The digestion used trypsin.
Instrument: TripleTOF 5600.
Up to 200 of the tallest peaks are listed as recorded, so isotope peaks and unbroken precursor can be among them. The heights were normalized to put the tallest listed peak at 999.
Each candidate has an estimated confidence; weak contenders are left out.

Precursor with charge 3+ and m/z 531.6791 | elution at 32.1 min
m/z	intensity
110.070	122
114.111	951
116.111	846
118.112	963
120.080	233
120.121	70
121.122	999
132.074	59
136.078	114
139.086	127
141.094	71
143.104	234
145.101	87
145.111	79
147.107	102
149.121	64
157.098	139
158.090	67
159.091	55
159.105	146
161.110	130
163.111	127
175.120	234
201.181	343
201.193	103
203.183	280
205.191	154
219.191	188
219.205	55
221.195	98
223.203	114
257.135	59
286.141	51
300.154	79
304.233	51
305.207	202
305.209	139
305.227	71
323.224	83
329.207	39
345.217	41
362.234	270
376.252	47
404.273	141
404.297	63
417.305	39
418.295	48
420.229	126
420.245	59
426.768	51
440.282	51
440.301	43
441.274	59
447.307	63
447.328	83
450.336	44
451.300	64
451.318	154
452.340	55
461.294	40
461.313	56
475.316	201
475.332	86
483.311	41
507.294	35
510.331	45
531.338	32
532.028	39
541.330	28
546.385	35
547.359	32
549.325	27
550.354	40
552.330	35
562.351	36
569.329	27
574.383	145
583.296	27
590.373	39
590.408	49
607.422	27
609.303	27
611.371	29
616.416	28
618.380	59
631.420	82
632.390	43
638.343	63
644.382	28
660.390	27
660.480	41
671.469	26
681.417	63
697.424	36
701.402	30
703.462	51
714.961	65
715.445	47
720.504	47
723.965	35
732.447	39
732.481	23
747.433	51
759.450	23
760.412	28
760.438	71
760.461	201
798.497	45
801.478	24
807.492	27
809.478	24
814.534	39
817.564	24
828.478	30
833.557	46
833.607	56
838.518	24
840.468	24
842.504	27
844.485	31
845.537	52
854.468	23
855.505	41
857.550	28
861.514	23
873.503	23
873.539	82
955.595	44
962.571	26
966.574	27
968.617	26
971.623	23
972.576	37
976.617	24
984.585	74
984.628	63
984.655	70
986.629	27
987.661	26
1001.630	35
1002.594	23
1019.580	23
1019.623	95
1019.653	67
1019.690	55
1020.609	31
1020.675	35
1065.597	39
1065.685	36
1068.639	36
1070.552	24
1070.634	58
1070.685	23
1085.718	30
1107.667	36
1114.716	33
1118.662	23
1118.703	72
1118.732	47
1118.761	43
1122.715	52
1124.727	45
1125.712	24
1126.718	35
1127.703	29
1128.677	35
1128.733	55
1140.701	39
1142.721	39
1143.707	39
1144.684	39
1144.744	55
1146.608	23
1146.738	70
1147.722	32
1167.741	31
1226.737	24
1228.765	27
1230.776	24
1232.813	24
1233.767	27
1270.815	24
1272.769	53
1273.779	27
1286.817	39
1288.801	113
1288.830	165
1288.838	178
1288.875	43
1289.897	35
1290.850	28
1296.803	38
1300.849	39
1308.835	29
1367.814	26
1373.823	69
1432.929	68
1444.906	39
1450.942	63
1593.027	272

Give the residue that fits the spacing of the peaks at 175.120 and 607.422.
The separation is 432.302, consistent with lysine (K) with an iTRAQ 8-plex tag at residue mass 432.300.

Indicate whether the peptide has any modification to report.
Yes, this peptide has an iTRAQ 8-plex tag on the N-terminus and an iTRAQ 8-plex tag on K8.

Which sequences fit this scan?
[iTRAQ8plex]-GLVGEIIK[iTRAQ8plex]R - 99%

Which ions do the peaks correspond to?
175.120 is y1, 607.422 is y2, 720.504 is y3, 833.607 is y4, 417.305 is y4++, 1019.653 is y6, 510.331 is y6++, 1118.732 is y7, 616.416 is y8++, 362.234 is b1, 475.316 is b2, 574.383 is b3, 631.420 is b4, 760.461 is b5, 873.539 is b6, 986.629 is b7, 158.090 is y1-NH3, 1001.630 is y6-H2O, 968.617 is b7-H2O, 447.328 is a2, 546.385 is a3, 1593.027 is precursor, 114.111 is tag reporter, 116.111 is tag reporter, 118.112 is tag reporter, 120.121 is tag reporter, 121.122 is tag reporter

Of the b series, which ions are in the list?
b1, b2, b3, b4, b5, b6 and b7.

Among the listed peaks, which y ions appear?
y1, y2, y3, y4, y6, y7 and y8.

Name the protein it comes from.
Nucleoside diphosphate kinase (NME2, A0ABI7Y4P9), residues 19 to 27.

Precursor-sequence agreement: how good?
By calculation the m/z is 531.6818, which means an error of -5.0 ppm.